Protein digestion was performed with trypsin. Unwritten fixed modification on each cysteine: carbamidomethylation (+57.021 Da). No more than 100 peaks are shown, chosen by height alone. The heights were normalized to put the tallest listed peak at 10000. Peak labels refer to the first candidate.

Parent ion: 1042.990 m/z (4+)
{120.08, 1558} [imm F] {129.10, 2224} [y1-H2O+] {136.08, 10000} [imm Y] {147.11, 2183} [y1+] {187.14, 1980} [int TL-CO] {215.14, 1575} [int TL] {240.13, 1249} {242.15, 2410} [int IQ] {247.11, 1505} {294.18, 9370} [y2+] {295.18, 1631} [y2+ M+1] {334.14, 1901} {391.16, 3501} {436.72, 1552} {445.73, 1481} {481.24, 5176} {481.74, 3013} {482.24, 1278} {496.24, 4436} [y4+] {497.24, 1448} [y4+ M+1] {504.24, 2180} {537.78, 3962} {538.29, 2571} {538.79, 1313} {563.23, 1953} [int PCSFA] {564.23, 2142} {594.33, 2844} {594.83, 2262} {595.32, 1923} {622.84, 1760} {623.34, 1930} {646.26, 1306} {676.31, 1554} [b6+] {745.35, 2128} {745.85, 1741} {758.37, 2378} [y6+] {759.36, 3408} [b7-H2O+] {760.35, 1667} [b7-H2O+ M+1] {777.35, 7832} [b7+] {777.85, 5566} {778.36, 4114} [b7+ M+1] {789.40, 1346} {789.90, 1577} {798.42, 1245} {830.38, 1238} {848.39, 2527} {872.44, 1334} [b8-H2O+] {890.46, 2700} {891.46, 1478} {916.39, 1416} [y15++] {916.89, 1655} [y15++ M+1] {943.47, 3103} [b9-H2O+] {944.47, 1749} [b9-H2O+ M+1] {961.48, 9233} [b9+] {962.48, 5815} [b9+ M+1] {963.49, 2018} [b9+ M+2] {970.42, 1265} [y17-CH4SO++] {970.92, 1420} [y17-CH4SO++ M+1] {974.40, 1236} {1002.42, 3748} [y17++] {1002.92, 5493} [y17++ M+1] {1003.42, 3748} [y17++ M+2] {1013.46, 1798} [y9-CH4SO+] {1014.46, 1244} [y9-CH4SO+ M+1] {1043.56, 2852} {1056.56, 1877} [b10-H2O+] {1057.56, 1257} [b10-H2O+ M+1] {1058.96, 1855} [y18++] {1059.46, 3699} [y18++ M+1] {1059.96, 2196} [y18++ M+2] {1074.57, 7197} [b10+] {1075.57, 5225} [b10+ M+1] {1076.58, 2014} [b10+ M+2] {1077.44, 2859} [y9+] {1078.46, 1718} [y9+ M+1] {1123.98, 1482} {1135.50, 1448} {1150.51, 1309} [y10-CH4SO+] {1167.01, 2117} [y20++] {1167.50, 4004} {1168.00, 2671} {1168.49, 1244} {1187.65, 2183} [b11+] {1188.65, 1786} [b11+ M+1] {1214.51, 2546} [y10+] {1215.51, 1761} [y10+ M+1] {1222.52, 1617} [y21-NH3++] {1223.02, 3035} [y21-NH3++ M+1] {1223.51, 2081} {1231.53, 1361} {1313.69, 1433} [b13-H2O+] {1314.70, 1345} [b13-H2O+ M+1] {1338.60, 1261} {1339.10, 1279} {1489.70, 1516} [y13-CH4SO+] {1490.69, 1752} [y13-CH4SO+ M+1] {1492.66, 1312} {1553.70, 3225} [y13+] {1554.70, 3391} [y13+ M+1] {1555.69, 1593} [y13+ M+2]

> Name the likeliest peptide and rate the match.
LPCSFATLALLGSYTIQSELGDYDPELHGM[Oxidation]DYVSDFK
Confidence: confident, 98%